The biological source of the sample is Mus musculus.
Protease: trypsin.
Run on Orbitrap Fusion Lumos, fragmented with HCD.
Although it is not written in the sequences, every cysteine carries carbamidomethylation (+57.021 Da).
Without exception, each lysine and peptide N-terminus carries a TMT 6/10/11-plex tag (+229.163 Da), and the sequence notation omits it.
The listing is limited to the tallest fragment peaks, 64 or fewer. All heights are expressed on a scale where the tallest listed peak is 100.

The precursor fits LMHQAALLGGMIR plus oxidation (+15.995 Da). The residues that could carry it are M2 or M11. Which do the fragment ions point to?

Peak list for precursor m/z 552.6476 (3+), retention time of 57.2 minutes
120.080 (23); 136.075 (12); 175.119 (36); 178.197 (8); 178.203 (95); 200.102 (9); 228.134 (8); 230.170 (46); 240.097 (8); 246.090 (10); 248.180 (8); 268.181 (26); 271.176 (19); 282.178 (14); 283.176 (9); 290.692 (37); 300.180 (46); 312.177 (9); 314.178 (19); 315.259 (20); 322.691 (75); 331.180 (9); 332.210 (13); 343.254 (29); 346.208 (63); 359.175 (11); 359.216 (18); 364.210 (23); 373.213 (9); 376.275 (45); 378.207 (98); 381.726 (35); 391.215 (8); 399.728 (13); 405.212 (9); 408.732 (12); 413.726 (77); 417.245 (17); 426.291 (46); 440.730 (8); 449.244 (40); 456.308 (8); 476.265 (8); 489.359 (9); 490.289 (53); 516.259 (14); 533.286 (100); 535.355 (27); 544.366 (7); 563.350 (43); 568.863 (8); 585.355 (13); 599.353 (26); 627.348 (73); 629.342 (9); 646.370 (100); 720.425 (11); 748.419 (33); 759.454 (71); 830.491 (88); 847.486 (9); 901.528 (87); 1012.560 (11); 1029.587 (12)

Agreement with b4(2+) at 378.207, y5 at 533.286 and y6 at 646.370 is found for M2 but not for M11. The peptide is LM[Oxidation]HQAALLGGMIR; the site is M2.

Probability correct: 99%
Annotation:
ion	m/z
y1	175.12
int. QA	200.10
int. LGG	228.13
intact tag	230.17
int. GGM	246.09
y2-NH3	271.18
b3(2+)	314.18
a1	315.26
b1	343.25
int. LGGM	359.18
b4(2+)	378.21
b5-NH3(2+)	405.21
b5(2+)	413.73
b2-CH4SO	426.29
b6-NH3(2+)	440.73
b6(2+)	449.24
y4	476.27
b2	490.29
y5-NH3	516.26
y5	533.29
b3-CH4SO	563.35
a3	599.35
b3	627.35
y6-NH3	629.34
y6	646.37
y7	759.45
y8	830.49
y9	901.53
y10-NH3	1012.56
y10	1029.59